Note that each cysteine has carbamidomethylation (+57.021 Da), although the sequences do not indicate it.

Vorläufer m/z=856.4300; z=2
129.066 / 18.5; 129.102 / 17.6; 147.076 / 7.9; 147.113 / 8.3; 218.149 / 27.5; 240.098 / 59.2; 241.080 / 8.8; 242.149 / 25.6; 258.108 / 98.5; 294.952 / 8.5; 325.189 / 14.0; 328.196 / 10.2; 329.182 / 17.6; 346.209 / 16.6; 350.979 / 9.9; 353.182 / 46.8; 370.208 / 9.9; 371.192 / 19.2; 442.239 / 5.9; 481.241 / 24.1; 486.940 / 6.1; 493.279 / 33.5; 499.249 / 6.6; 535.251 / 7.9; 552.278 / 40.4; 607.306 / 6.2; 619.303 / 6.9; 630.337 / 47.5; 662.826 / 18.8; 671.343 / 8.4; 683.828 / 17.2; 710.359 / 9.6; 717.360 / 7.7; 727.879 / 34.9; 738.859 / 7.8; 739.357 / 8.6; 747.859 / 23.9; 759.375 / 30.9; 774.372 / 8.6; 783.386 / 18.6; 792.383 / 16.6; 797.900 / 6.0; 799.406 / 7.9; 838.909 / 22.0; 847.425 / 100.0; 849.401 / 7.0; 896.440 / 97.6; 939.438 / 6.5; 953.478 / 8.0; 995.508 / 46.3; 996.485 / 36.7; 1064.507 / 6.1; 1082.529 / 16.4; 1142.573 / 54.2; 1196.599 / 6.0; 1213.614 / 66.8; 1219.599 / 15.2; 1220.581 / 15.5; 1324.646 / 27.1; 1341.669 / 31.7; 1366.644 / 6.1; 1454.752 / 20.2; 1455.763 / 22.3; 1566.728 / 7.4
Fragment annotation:
mz,ion
129.102,y1-H2O
147.113,y1
218.149,y2
240.098,b2-H2O
241.080,b2-NH3
242.149,int. QL
258.108,b2
328.196,y3-H2O
329.182,y3-NH3
346.209,y3
353.182,b3-H2O
370.208,int. QLQ
371.192,b3
481.241,b4-H2O
493.279,y4
499.249,b4
552.278,b5-H2O
607.306,y10(2+)
630.337,y5
662.826,y11-NH3(2+)
671.343,y11(2+)
683.828,b11(2+)
717.360,b6
727.879,y12(2+)
738.859,b12-H2O(2+)
739.357,b12-NH3(2+)
747.859,b12(2+)
759.375,y6
774.372,b13-H2O(2+)
783.386,b13(2+)
799.406,b7-NH3
847.425,prec-H2O(2+)
896.440,y7
953.478,b8
995.508,y8
1064.507,b9-H2O
1082.529,b9
1142.573,y9
1196.599,y10-NH3
1213.614,y10
1219.599,b10
1324.646,y11-NH3
1341.669,y11
1366.644,b11
1454.752,y12
1455.763,y12 iso1
Peptide call: EQLQAFVHEHFQAK (confident)
Precursor error: -1.4 ppm
Explained intensity: 85%
Bonds covered: 12 of 13
Taxon: Homo sapiens
Residues whose order the peaks leave open: E1-Q2

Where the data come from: Organism(s): Homo sapiens. The digesting enzyme was trypsin. Note that fragmentation was by HCD.